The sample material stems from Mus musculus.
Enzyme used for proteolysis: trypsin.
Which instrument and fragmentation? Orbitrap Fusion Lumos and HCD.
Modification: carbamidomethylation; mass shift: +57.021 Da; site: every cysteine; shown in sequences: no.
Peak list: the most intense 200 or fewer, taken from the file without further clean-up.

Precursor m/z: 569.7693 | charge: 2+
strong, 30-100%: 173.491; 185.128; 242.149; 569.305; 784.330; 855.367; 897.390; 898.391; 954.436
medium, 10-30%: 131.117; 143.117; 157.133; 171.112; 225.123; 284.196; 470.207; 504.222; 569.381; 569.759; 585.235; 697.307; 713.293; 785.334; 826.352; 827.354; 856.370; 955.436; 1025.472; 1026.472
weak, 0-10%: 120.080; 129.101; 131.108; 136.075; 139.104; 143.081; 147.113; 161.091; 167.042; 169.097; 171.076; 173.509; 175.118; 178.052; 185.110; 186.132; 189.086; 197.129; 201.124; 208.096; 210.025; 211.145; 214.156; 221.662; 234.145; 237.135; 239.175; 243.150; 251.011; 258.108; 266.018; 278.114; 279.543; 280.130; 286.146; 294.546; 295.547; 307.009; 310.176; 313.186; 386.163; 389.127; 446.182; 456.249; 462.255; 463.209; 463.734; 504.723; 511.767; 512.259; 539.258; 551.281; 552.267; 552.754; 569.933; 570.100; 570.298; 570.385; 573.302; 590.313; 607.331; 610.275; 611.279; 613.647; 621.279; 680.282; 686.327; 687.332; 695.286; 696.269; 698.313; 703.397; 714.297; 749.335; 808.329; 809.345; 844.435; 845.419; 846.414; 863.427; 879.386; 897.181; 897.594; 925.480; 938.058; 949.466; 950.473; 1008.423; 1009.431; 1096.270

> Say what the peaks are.
120.080: imm(F), 175.118: y1, 214.156: a2, 225.123: b2-NH3, 242.149: b2, 243.150: b2 13C, 286.146: y2-NH3, 313.186: b3, 446.182: y3-NH3, 463.209: y3, 504.222: y8-H2O(2+), 504.723: y8-H2O(2+) 13C, 610.275: y4, 611.279: y4 13C, 680.282: y5-NH3, 697.307: y5, 698.313: y5 13C, 808.329: y6-H2O, 826.352: y6, 827.354: y6 13C, 879.386: y7-H2O, 897.390: y7, 898.391: y7 13C, 1008.423: y8-NH3, 1009.431: y8-NH3 13C

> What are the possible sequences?
- LQAESFCQR | 0.99

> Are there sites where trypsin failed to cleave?
None present.

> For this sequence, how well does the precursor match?
m/z (calc) = 569.7691; error = +0.3 ppm.

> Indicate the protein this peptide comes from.
Dedicator of cytokinesis protein 8 (Dock8, Q8C147), residues 386 to 394; the same sequence is also encoded elsewhere (other genes: 1).

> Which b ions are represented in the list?
b2 and b3.